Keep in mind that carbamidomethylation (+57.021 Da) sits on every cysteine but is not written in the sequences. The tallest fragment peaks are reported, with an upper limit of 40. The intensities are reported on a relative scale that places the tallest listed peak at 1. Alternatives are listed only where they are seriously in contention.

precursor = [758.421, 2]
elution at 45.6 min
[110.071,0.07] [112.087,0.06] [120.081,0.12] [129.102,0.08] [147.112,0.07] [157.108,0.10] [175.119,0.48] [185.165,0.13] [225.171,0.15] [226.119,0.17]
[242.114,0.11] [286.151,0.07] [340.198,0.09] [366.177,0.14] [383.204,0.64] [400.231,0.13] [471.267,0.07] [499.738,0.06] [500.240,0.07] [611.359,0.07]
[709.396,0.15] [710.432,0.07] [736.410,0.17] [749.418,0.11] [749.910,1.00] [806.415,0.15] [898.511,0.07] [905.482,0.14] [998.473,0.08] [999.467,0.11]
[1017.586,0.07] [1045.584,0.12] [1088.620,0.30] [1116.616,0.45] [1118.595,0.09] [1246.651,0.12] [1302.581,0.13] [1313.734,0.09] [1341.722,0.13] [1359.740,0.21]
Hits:
#1 RIQNVVTSFAPQR (near certain)
Modifications: none
From protein: Laminin subunit beta-2 (LAMB2, P55268)
Protein's organism: Homo sapiens
Precursor neutral mass: 1514.827 Da
Residues whose order the peaks leave open: N4-V5, T7-S8, P11-Q12
Identified fragments:
| m/z | ion |
|---|---|
| 112.087 | imm(R-NH3) |
| 120.081 | imm(F) |
| 157.108 | y1-H2O |
| 175.119 | y1 |
| 226.119 | internal PQ |
| 286.151 | y2-NH3 |
| 383.204 | y3-NH3 |
| 400.231 | y3 |
| 471.267 | y4 |
| 611.359 | b5 |
| 710.432 | b6 |
| 749.418 | prec-H2O^2 |
| 749.910 | prec-NH3^2 |
| 806.415 | y7 |
| 898.511 | b8 |
| 905.482 | y8 |
| 1017.586 | a9 |
| 1045.584 | b9 |
| 1088.620 | a10 |
| 1116.616 | b10 |
| 1118.595 | y10 |
| 1246.651 | y11 |
| 1313.734 | a12 |
| 1341.722 | b12 |
| 1359.740 | y12 |

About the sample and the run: The analysed material came from Homo sapiens. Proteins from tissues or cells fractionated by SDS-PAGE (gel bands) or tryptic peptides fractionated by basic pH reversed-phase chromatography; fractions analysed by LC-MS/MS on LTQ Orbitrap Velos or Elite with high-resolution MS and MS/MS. Experimental condition: clinical group: histologically normal; time: adult; material: urinary bladder; extract: basic reversed-phase peptide fractionation; method: basic reversed-phase fractionation, LTQ Orbitrap Elite; fraction: 23. How were the ions fragmented? By HCD.